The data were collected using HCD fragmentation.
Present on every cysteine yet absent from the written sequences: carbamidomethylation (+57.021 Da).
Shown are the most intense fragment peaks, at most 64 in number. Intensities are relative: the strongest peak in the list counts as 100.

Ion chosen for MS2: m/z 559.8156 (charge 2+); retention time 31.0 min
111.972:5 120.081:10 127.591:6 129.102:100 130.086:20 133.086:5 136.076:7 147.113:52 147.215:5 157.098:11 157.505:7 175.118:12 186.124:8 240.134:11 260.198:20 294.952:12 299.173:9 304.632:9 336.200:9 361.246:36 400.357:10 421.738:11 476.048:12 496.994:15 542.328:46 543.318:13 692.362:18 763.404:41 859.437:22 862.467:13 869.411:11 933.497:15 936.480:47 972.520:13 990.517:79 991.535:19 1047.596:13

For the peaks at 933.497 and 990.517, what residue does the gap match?
The step is 57.020; glycine (G) has residue mass 57.021 and matches it.

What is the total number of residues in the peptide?
It contains 11 residues.

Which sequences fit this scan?
KGAVAMAETLK
How sure: 0.99
Could also be: n/a

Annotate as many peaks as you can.
147.11 is y1, 260.20 is y2, 361.25 is y3, 692.36 is y6, 763.40 is y7, 862.47 is y8, 933.50 is y9, 990.52 is y10, 186.12 is b2, 859.44 is b9, 972.52 is b10, 129.10 is y1-H2O, 130.09 is y1-NH3, 543.32 is y5-H2O, 240.13 is b3-NH3, 299.17 is int. GAVA

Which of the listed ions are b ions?
b2, b9 and b10.

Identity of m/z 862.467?
That's y8 at m/z 862.467, in other words the last 8 residues (VAMAETLK), charge 1+.

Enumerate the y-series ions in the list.
y1, y2, y3, y6, y7, y8, y9 and y10.

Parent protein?
Ran GTPase-activating protein 1 (RANGAP1, P46060), residues 251 to 261.